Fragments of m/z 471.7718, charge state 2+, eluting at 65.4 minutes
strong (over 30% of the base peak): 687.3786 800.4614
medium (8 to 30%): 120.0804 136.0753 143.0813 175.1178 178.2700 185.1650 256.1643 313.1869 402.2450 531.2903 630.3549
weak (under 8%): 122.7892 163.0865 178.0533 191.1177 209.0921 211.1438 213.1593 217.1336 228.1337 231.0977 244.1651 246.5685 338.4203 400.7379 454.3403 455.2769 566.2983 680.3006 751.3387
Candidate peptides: {"(carb)-VIGVENLR": "85%"}
PTMs: carbamylation on the N-terminus
Precursor error: -0.4 ppm
Source protein: Choline dehydrogenase, mitochondrial (Chdh, Q8BJ64)
Order not fixed by the main ion series: N6-L7
Ions assigned:
b1 143.08
y1 175.12
NL internal 228.13
b2 256.16
b3 313.19
y7(2+) 400.74
y3 402.25
y4 531.29
y5 630.35
y6 687.38
y7 800.46

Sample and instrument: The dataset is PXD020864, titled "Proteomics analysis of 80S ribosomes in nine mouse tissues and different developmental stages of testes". Species: Mus musculus. Recorded for this sample: material: kidney; time: adult; extract: 80S ribosome (monosome) proteins. Digestion was done with trypsin. The measurements used Orbitrap Fusion Lumos as the mass spectrometer and HCD for fragmentation.